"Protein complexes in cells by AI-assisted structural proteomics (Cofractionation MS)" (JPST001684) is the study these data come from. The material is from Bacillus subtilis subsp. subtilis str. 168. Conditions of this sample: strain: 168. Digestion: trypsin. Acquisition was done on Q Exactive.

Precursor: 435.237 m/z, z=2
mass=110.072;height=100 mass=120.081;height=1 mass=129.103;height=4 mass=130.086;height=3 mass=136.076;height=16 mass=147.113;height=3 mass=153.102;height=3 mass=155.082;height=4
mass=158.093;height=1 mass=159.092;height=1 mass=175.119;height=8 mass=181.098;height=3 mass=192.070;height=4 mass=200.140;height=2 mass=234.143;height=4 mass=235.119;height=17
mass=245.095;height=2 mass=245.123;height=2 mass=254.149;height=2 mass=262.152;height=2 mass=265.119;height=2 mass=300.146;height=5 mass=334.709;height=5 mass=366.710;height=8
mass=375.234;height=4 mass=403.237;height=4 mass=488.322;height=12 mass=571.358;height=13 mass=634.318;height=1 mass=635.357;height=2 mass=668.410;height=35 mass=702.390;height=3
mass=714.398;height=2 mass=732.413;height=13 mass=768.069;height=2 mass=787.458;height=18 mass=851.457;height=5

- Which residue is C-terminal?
  That is arginine (R).

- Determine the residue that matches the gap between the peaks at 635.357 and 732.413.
  The residue matching the gap of 97.056 is proline (P), residue mass 97.053.

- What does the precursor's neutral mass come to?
  Using (m/z − 1.00728) × 2, the mass is 868.459 Da.

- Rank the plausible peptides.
  HPM[+15.9949]LLSR 0.99

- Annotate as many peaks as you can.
  110.072  imm. H
158.093  y1-NH3
175.119  y1
235.119  b2
245.095  internal-PM[+15.9949]
245.123  y2-NH3
262.152  y2
334.709  y6-CH4SO^2
366.710  y6^2
375.234  y3
403.237  parent-CH4SO^2
488.322  y4
571.358  y5-CH4SO
635.357  y5
668.410  y6-CH4SO
714.398  y6-H2O
732.413  y6

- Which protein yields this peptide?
  ATP synthase gamma chain (atpG, P37810), residues 65 to 71.

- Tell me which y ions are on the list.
  y1, y2, y3, y4, y5 and y6.

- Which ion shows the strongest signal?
  That peak, m/z 110.072, is imm. H: the immonium ion of histidine.